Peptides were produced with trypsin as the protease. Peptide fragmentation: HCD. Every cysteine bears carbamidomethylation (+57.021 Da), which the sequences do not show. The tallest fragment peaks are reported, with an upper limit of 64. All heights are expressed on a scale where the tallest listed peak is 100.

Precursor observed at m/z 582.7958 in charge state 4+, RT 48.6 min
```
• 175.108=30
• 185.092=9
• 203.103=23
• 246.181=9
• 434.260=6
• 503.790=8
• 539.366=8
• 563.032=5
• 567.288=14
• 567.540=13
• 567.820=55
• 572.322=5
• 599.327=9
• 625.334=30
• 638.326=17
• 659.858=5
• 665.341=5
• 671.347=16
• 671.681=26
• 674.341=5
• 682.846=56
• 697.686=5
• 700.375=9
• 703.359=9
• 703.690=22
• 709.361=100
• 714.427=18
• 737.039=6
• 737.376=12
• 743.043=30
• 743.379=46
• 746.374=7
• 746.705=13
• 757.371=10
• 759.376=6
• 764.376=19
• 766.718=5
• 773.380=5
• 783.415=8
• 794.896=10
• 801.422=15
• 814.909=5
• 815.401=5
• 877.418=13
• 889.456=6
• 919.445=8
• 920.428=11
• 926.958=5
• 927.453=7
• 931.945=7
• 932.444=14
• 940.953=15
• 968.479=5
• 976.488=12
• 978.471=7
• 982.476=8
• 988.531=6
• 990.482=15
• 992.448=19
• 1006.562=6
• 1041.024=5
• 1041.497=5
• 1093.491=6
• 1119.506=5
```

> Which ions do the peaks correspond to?
246.18 y2 | 434.26 y4 | 503.79 y9^2+ | 567.82 y11^2+ | 625.33 y12^2+ | 682.85 y13^2+ | 764.38 y14^2+ | 814.91 y15^2+ | 638.33 y17^3+ | 671.35 y18^3+ | 709.36 y19^3+ | 743.04 y20^3+ | 203.10 b2 | 572.32 b5 | 700.38 b6 | 801.42 b7 | 185.09 b2-18 | 783.42 b7-18 | 982.48 b18-18^2+ | 175.11 a2 | 671.68 y18^3+ iso1 | 743.38 y20^3+ iso1

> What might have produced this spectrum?
TTNVRQTYDDGAATRLMSTVK
Match confidence: secure, 99%
Could also be: -

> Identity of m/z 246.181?
The annotation at m/z 246.181 is y2, which stands for the last 2 residues (VK), charge 1+.

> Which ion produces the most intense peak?
Identity of m/z 709.361: y19^3+ - the last 19 residues (NVRQTYDDGAATRLMSTVK), charge 3+.

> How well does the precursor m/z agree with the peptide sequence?
That is an error of +0.1 ppm, since the calculated m/z is 582.7958.

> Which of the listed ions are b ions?
b2, b5, b6 and b7.